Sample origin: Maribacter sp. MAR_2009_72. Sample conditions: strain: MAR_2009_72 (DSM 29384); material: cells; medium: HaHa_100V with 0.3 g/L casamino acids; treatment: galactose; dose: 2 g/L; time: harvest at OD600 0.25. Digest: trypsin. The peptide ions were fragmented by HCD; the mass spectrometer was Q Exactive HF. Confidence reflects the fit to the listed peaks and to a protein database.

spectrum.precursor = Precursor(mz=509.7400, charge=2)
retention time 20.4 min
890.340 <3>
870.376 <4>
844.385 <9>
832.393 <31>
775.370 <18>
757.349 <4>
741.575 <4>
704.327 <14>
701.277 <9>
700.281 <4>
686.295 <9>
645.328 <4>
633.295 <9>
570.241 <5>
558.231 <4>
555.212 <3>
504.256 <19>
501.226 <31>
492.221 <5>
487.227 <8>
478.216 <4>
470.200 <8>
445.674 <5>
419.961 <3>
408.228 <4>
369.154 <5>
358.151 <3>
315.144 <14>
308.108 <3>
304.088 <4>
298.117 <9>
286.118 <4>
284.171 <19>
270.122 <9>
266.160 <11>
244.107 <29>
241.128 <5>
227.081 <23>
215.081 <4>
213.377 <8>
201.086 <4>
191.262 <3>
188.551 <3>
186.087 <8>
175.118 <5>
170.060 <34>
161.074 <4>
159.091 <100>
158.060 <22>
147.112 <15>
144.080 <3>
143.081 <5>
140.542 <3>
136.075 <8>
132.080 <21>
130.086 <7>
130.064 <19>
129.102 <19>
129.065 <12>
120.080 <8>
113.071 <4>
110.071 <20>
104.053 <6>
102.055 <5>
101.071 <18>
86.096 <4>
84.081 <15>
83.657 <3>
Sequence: WGAAEGYHK
Chance of being right: 99%
Also possible: none in contention
PTMs: none; Elemental formula: C47H63N13O13; Calculated mass: 1017.4668 Da; Mass error: -1.4 ppm; Backbone bonds with an ion: 7 of 8; Residues the ladder does not order: G6-Y7
Peak labels: immonium K-NH3 (84.081), int GA-CO (101.071), immonium E (102.055), immonium H (110.071), int GA (129.065), y1-H2O (129.102), y1-NH3 (130.086), immonium Y (136.075), int AA (143.081), y1 (147.112), immonium W (159.091), int AE (201.086), b2 (244.107), y2-H2O (266.160), y2 (284.171), b3 (315.144), int GYH (358.151), y4-NH3 (487.227), p-NH3++ (501.226), y4 (504.256), y5 (633.295), y6 (704.327), y7 (775.370), y8 (832.393)